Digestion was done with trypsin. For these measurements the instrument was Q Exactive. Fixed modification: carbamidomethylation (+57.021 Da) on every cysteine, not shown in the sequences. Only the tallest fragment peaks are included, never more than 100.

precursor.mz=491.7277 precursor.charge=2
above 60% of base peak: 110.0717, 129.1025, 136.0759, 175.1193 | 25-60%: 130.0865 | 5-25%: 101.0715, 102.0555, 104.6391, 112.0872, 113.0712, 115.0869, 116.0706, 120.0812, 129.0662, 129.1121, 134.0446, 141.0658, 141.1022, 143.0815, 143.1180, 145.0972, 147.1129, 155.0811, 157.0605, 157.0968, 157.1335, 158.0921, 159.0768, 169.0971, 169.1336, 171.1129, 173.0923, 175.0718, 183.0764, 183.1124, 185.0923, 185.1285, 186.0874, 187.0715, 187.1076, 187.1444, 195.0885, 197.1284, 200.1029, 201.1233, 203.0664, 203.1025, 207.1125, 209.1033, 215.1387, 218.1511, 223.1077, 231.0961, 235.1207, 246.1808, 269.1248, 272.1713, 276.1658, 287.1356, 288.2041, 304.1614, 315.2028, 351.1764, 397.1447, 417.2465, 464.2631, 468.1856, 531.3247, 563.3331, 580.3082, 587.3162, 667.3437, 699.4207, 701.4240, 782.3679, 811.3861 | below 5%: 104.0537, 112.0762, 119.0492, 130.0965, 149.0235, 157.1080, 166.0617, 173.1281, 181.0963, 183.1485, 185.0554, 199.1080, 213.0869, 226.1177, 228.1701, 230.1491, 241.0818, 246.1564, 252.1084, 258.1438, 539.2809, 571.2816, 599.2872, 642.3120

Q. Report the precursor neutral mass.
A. 981.441 Da, where the mass equals 2 times (m/z − 1.00728).

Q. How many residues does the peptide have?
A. Residues: 8.

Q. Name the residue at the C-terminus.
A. Arginine [R].

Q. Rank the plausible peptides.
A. EADSYIER
Certainty: almost certain

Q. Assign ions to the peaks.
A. a1+ at 102.06 | Imm-R-NH3 at 112.09 | Imm-R at 129.11 | Imm-Y at 136.08 | y1-H2O+ at 157.11 | y1-NH3+ at 158.09 | a2+ at 173.09 | y1+ at 175.12 | b2-H2O+ at 183.08 | y2-NH3+ at 287.14 | y2+ at 304.16 | y3+ at 417.25 | y4+ at 580.31 | y5+ at 667.34 | y6+ at 782.37
Further peaks fit a co-eluting peptide: HGGVLVVAGDDHPAK, charge 3, m/z 491.26; its peaks: y1+ at 147.11 | b2+ at 195.09 | y2+ at 218.15 | b3+ at 252.11 | y3+ at 315.20 | b4+ at 351.18 | b5+ at 464.26 | b6+ at 563.33